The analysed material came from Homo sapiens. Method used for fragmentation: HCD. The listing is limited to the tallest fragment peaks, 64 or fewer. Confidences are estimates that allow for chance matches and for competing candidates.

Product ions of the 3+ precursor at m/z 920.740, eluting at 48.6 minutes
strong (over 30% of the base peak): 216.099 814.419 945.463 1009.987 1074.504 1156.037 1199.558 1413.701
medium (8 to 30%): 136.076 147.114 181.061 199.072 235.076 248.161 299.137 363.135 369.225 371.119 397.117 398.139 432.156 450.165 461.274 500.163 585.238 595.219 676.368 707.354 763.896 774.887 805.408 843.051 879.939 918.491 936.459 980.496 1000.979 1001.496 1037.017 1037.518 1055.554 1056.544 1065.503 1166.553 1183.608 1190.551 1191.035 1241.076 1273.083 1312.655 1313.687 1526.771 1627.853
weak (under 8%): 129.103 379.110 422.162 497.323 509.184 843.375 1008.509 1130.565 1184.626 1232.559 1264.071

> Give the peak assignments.
129.103: y1-H2O, 136.076: imm Y, 147.114: y1, 199.072: b2-NH3, 216.099: b2, 235.076: int. M(ox)S, 248.161: y2, 299.137: b3-CH4SO, 363.135: b3, 398.139: int. M(ox)SY, 432.156: b4-H2O, 450.165: b4, 461.274: y4, 595.219: b5-H2O, 676.368: y6, 707.354: y12++, 763.896: y13++, 805.408: y7, 814.419: y14++, 879.939: y15++, 918.491: y8, 936.459: y16-H2O++, 945.463: y16++, 1000.979: y17-H2O++, 1009.987: y17++, 1055.554: y9, 1065.503: y18-H2O++, 1074.504: y18++, 1156.037: y19++, 1183.608: y10, 1190.551: y20-H2O++, 1191.035: y20-NH3++, 1199.558: y20++, 1241.076: y21-CH4SO++, 1264.071: y21-H2O++, 1273.083: y21++, 1312.655: y11, 1413.701: y12, 1526.771: y13

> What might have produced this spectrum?
SQM(ox)SYEEMMTLTEQHLESQNVTK (high)